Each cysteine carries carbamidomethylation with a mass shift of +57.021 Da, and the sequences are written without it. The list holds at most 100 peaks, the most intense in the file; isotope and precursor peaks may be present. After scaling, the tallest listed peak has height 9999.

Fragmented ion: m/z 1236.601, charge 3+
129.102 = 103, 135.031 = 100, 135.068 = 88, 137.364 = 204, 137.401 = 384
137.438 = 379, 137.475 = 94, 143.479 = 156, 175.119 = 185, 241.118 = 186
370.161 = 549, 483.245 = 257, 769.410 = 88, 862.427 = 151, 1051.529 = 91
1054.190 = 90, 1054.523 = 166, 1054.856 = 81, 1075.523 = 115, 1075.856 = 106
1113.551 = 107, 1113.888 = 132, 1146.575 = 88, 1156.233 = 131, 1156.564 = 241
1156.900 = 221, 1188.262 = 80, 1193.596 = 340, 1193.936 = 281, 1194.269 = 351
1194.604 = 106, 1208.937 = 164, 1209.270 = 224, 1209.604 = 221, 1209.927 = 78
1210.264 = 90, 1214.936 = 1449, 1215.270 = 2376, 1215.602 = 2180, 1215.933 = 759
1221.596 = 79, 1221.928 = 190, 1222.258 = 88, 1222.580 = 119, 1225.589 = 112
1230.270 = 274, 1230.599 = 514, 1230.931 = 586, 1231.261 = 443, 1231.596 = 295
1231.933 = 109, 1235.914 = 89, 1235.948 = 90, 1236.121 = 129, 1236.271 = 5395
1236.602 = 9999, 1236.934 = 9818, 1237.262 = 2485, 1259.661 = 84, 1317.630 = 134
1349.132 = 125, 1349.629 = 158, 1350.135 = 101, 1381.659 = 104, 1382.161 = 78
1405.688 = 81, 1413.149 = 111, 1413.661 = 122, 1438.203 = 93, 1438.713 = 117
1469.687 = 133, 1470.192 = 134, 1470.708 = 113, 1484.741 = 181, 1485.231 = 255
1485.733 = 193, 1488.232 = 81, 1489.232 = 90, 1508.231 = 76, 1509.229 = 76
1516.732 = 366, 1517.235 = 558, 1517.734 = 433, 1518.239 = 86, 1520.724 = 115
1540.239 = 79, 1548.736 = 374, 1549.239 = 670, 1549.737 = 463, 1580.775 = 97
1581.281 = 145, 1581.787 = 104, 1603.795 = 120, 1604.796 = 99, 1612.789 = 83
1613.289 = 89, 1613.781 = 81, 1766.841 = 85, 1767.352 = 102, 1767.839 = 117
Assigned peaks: y1 = 175.12 | y7 = 862.43 | y18^2 = 1051.53 | y10 = 1146.58 | p-CH4SO^3 = 1215.27 | p-CH4SO^3 M+1 = 1215.60 | p-CH4SO^3 M+2 = 1215.93 | p^3 = 1236.60 | p^3 M+1 = 1236.93 | p^3 M+2 = 1237.26 | y11 = 1259.66 | y14 = 1603.80 | y14 M+1 = 1604.80
Rank 1: VDELK(carb)GTLQTMM(ox)AENIRDNTELNAVTTELQDR
Confidence in the match: less likely
Other contenders: (carb)-VDELKGTLQTM(ox)MAENIRDNTELNAVTTELQDR (less likely)
Localization is not certain.
Neutral mass: 3706.781 Da

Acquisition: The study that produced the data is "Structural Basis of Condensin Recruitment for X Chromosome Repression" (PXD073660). Sample species: Caenorhabditis elegans. Experimental condition: treatment: BS3 cross-linking; dose: 0.5 mM BS3; extract: in-gel trypsin digest of cross-linked bands. Proteolytic enzyme: trypsin. MS used: Orbitrap Ascend.